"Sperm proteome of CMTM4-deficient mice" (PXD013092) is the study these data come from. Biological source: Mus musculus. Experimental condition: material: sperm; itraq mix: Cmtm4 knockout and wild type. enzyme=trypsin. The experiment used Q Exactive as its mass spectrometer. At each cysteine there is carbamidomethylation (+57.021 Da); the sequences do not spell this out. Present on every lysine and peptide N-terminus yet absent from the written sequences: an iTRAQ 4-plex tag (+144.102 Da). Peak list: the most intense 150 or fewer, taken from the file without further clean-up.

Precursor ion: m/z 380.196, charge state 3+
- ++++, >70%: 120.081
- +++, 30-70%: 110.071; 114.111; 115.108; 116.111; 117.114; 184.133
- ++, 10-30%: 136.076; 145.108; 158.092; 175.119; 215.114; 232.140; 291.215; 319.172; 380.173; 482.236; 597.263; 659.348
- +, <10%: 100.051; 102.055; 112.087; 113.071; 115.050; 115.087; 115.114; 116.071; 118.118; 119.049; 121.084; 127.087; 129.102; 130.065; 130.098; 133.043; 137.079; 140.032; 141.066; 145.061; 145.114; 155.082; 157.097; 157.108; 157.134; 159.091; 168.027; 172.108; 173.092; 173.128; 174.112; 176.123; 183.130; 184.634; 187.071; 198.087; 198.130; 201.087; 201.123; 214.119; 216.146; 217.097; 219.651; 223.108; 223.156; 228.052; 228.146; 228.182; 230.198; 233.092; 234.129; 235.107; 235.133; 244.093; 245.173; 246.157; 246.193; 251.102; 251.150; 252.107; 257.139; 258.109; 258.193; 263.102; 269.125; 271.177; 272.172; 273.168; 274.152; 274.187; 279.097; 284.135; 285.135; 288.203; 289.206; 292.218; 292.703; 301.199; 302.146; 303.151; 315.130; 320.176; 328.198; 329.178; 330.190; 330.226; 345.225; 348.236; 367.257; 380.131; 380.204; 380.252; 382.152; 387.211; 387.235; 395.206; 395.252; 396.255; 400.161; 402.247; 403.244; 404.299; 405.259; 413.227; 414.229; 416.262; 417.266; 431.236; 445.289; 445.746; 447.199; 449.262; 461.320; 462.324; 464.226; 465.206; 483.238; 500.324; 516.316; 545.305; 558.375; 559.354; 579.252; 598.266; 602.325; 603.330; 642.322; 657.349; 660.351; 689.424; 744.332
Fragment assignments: {"175.119": "y1 +R", "232.140": "y2 +G", "319.172": "y3 +S", "482.236": "y4 +Y", "597.263": "y5 +D", "744.332": "y6 +F", "258.193": "b1 +L", "395.252": "b2 +H", "198.130": "b2(2+)", "657.349": "b4 +FD", "329.178": "b4(2+)", "157.108": "y1-H2O", "158.092": "y1-NH3", "215.114": "y2-NH3", "302.146": "y3-NH3", "464.226": "y4-H2O", "465.206": "y4-NH3", "579.252": "y5-H2O", "230.198": "a1", "367.257": "a2", "145.061": "int(SG)", "223.108": "int(YS-CO)", "233.092": "int(YS-H2O)", "235.107": "int(FD-CO)", "251.102": "int(YS)", "257.139": "int(HF-CO)", "263.102": "int(FD)", "279.097": "int(DY)", "285.135": "int(HF)", "400.161": "int(HFD)", "110.071": "immonium H", "112.087": "immonium R-NH3", "120.081": "immonium F", "136.076": "immonium Y", "145.108": "cleaved tag", "114.111": "reporter", "115.108": "reporter", "115.114": "reporter", "116.111": "reporter", "117.114": "reporter", "118.118": "reporter M+1", "121.084": "immonium F M+1", "137.079": "immonium Y M+1", "176.123": "y1 M+1", "252.107": "int(YS) M+1", "303.151": "y3-NH3 M+1", "320.176": "y3 M+1", "396.255": "b2 M+1", "483.238": "y4 M+1", "598.266": "y5 M+1"}
Peptide: LHFDYSGR 0.99
Modified residues: only the fixed ones; Molecular formula: C49[13C]3H75N14[15N]O14; Explained intensity: 65%; Bond coverage: 7 of 7; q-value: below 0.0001; Source protein: Protein SPMIP3 (SPMIP3, Q9DAA7); Protein positions: 40-47; Order not shown by the fragments: none